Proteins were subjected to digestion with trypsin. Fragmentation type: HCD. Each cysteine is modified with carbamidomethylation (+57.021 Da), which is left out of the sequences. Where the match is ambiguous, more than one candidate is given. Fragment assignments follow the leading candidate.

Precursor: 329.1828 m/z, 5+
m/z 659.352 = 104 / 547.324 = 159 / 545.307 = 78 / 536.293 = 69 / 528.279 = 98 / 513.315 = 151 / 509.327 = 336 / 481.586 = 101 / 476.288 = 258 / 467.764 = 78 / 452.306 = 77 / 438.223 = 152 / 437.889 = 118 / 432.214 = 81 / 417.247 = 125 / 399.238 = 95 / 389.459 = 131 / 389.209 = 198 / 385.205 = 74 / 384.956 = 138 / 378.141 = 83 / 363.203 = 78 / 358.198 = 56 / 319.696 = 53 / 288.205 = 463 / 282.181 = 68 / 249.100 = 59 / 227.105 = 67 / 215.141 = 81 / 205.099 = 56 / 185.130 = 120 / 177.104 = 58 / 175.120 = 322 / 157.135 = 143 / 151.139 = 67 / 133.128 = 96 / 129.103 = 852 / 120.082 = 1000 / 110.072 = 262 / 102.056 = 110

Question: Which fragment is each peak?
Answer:
* 175.120 = y1 +R
* 288.205 = y2 +L
* 417.247 = y3 +E
* 545.307 = y4 +Q
* 659.352 = y5 +N
* 467.764 = y7^2+ +FK
* 536.293 = y8^2+ +H
* 481.586 = y11^3+ +LEE
* 399.238 = y3-18
* 528.279 = y4-17
* 102.056 = Imm-E
* 110.072 = Imm-H
* 120.082 = Imm-F

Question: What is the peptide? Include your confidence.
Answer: AKLEEHFKNQELR (prob. 0.99)

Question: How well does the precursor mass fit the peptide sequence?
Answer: Referenced to the computed m/z of 329.1800, the error is +8.6 ppm.

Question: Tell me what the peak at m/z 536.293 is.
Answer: m/z 536.293 is labelled y8^2+, which refers to the last 8 residues (HFKNQELR), charge 2+.

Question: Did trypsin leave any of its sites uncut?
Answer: After K2 and K8; 2 in total.